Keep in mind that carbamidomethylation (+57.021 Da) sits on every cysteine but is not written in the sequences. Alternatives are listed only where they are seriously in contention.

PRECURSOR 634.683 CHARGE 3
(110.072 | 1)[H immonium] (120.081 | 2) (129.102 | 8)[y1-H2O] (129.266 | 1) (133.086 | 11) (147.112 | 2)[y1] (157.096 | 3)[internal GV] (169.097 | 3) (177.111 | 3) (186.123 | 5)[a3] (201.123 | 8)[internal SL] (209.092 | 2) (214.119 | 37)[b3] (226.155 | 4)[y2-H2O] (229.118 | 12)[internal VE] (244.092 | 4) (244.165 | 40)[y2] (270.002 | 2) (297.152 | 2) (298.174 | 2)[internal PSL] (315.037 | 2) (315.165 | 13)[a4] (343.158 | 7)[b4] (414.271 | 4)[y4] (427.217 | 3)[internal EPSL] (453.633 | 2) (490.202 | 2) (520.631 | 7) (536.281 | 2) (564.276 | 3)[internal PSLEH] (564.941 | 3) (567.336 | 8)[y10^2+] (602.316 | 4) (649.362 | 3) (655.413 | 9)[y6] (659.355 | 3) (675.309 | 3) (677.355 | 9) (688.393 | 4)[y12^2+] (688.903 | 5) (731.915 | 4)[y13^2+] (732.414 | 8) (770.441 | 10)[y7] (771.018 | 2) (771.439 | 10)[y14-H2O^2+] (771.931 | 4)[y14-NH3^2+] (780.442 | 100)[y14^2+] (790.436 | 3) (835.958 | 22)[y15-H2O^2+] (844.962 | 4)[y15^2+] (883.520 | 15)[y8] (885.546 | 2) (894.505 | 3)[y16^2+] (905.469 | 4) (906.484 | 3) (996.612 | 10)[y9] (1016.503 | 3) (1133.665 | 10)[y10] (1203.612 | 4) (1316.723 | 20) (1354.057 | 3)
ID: GGVEPSLEHLLDIQGLPK, 99%
Modified residues: none
Bond coverage: 13 of 17
Protein: Transmembrane and ubiquitin-like domain-containing protein 2 (TMUB2, Q71RG4)
Organism: Homo sapiens
Stretches of unproven order: L7-E8, I13-Q14, G15-L16

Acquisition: The origin of the sample is Homo sapiens. Tandem mass spectra were obtained by HCD.